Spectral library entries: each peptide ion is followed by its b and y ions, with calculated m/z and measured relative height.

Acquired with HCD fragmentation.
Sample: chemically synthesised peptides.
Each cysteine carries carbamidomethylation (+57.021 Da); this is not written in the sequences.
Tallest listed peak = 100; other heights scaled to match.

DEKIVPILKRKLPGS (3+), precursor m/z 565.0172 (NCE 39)
106.05 <11> [y1]
163.07 <2> [y2]
245.08 <8> [b2]
260.12 <64> [y3]
341.69 <1> [b6++]
373.17 <7> [b3]
373.21 <2> [y4]
449.80 <5> [y8++]
486.26 <17> [b4]
501.30 <2> [y5]
506.34 <6> [y9++]
554.86 <100> [y10++]
585.32 <11> [b5]
604.40 <29> [y11++]
657.40 <8> [y6]
660.94 <10> [y12++]
682.38 <2> [b6]
724.99 <4> [y13++]
785.50 <16> [y7]
795.46 <3> [b7]
898.58 <24> [y8]
1011.67 <8> [y9]
1108.72 <31> [y10]
1207.79 <2> [y11]

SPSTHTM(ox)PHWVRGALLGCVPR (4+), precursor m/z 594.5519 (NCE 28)
175.12 <27> [y1]
185.09 <42> [b2]
272.12 <13> [b3]
272.17 <16> [y2]
371.24 <13> [y3]
531.27 <23> [y4]
539.96 <15> [y14+++]
588.29 <97> [y5]
588.98 <64> [y15+++]
599.35 <14> [y11++]
622.66 <21> [y16+++]
668.35 <69> [y17+++]
692.39 <66> [y12++]
701.38 <19> [y6]
702.01 <51> [b19+++]
702.03 <51> [y18+++]
731.04 <100> [y19+++]
763.39 <30> [y20+++]
809.44 <62> [y14++]
837.91 <24> [b15++]
933.48 <16> [y16++]

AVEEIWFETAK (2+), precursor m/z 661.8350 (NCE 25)
147.11 <4> [y1]
171.11 <58> [b2]
218.15 <5> [y2]
300.16 <18> [b3]
319.20 <12> [y3]
391.20 <3> [y6++]
429.20 <39> [b4]
447.74 <5> [y7++]
448.24 <20> [y4]
542.28 <13> [b5]
576.78 <7> [y9++]
595.31 <45> [y5]
626.32 <2> [y10++]
728.36 <5> [b6]
781.39 <100> [y6]
875.43 <2> [b7]
894.47 <41> [y7]
1004.47 <1> [b8]
1023.51 <38> [y8]
1105.52 <1> [b9]
1152.56 <72> [y9]
1251.63 <1> [y10]

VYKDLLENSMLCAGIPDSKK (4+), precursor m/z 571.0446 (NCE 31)
147.11 <8> [y1]
181.62 <1> [y3++]
263.14 <4> [b2]
275.21 <3> [y2]
287.66 <28> [y5++]
310.18 <1> [b5++]
344.21 <2> [y6++]
362.24 <15> [y3]
366.72 <1> [b6++]
372.72 <1> [y7++]
391.23 <1> [b3]
408.23 <1> [y8++]
431.24 <2> [b7++]
477.27 <7> [y4]
488.25 <12> [y9++]
488.26 <12> [b8++]
506.26 <4> [b4]
531.78 <4> [b9++]
544.79 <11> [y10++]
574.32 <100> [y5]
597.30 <2> [b10++]
610.31 <6> [y11++]
619.34 <10> [b5]
653.83 <9> [y12++]
653.84 <9> [b11++]
673.68 <2> [y18+++]
687.40 <4> [y6]
710.85 <8> [y13++]
712.36 <1> [b19+++]
728.03 <2> [y19+++]
732.43 <7> [b6]
733.85 <1> [b12++]
744.43 <18> [y7]
775.37 <4> [y14++]
815.46 <16> [y8]
831.91 <1> [y15++]
861.47 <4> [b7]
945.97 <1> [y17++]
975.49 <14> [y9]
975.51 <14> [b8]
1062.55 <2> [b9]
1088.58 <4> [y10]
1193.59 <2> [b10]
1219.62 <1> [y11]
1306.65 <2> [y12]
1306.67 <2> [b11]

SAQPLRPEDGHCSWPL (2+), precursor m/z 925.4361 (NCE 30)
159.08 <13> [b2]
229.15 <100> [y2]
287.14 <44> [b3]
415.23 <13> [y3]
594.79 <38> [b11++]
653.37 <24> [b6]
674.81 <66> [b12++]
718.32 <62> [b13++]
811.36 <16> [b14++]
879.47 <10> [b8]
994.50 <47> [b9]
1051.52 <21> [b10]
1188.58 <37> [b11]
1435.64 <10> [b13]
1621.72 <20> [b14]

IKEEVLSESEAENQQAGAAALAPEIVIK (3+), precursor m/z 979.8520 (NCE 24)
147.11 <9> [y1]
242.19 <9> [b2]
260.20 <15> [y2]
359.27 <16> [y3]
472.35 <7> [y4]
599.34 <28> [b5]
698.44 <100> [y6]
712.42 <28> [b6]
729.85 <13> [b13++]
769.48 <90> [y7]
793.88 <24> [b14++]
799.46 <8> [b7]
857.91 <27> [b15++]
882.57 <83> [y8]
893.43 <30> [b16++]
897.49 <7> [y18++]
921.94 <8> [b17++]
953.60 <96> [y9]
957.46 <23> [b18++]
992.98 <15> [b19++]
1015.53 <10> [b9]
1024.64 <85> [y10]
1028.50 <19> [b20++]
1085.04 <11> [b21++]
1095.68 <21> [y11]
1120.56 <11> [b22++]
1144.57 <14> [b10]
1152.70 <93> [y12]
1215.61 <14> [b11]
1223.74 <46> [y13]
1344.65 <19> [b12]
1351.79 <12> [y14]
1458.70 <21> [b13]
1479.85 <7> [y15]
1586.75 <8> [b14]

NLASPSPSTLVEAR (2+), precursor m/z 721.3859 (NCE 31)
175.12 <4> [y1]
228.13 <69> [b2]
246.16 <10> [y2]
299.17 <39> [b3]
375.20 <4> [y3]
386.20 <12> [b4]
436.75 <13> [y8++]
474.27 <4> [y4]
480.26 <2> [y9++]
483.26 <1> [b5]
528.79 <9> [y10++]
570.29 <1> [b6]
572.30 <4> [y11++]
587.35 <3> [y5]
664.36 <1> [y13++]
688.40 <3> [y6]
775.43 <3> [y7]
872.48 <29> [y8]
959.52 <12> [y9]
1056.57 <100> [y10]
1143.60 <44> [y11]
1196.62 <3> [b12]
1214.64 <31> [y12]

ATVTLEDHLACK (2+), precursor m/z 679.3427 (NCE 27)
147.11 <49> [y1]
173.09 <37> [b2]
307.14 <25> [y2]
372.18 <6> [y6++]
373.21 <30> [b4]
378.18 <33> [y3]
491.26 <19> [y4]
493.24 <22> [y8++]
543.77 <92> [y9++]
593.30 <77> [y10++]
628.32 <36> [y5]
643.82 <42> [y11++]
872.39 <100> [y7]
980.50 <11> [b9]
985.48 <79> [y8]
1051.54 <20> [b10]
1086.52 <99> [y9]
1185.59 <35> [y10]
1211.57 <20> [b11]